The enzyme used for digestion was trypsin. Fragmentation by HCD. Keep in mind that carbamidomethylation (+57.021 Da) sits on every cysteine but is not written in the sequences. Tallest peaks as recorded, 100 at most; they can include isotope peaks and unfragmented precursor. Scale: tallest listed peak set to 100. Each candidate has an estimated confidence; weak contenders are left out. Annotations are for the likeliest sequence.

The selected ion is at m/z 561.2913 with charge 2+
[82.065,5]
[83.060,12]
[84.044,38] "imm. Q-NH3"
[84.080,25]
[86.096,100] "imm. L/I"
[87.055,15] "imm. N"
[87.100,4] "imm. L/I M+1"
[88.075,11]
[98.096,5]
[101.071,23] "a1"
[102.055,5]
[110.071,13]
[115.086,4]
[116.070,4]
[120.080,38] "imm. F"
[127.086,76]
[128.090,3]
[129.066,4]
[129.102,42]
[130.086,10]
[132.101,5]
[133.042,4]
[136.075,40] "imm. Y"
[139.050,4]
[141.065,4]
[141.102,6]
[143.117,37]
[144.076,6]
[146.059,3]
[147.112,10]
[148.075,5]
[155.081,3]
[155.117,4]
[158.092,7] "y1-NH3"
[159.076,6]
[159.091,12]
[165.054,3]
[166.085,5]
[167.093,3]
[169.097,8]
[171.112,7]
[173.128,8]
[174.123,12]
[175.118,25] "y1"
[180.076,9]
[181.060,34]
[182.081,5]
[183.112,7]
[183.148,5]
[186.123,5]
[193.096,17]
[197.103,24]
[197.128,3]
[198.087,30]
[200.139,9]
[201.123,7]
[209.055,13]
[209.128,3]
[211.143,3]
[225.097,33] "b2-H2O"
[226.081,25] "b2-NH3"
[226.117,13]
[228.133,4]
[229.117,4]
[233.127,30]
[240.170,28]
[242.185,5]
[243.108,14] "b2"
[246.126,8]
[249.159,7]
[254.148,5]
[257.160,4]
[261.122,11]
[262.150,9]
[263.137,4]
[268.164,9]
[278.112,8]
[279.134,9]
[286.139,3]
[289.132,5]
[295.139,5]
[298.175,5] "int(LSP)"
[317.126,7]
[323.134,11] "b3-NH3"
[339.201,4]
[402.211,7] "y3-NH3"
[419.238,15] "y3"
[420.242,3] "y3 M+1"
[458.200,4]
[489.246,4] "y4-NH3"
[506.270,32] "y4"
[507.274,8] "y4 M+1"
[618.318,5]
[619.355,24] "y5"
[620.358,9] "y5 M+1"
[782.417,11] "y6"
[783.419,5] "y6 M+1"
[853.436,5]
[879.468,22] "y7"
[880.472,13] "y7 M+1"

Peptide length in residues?
Length: 9 residues.

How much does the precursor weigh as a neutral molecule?
The expression (m/z − 1.00728) × 2 evaluates to 1120.568 Da.

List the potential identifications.
QNPYLSPFR
ID confidence: confident, 99%

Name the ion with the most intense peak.
m/z 86.096 is assigned as imm. L/I, that is, the immonium ion of leucine or isoleucine.

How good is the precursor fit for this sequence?
Theoretical m/z = 561.2905, thus error = +1.3 ppm.

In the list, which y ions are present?
y1, y3, y4, y5, y6 and y7.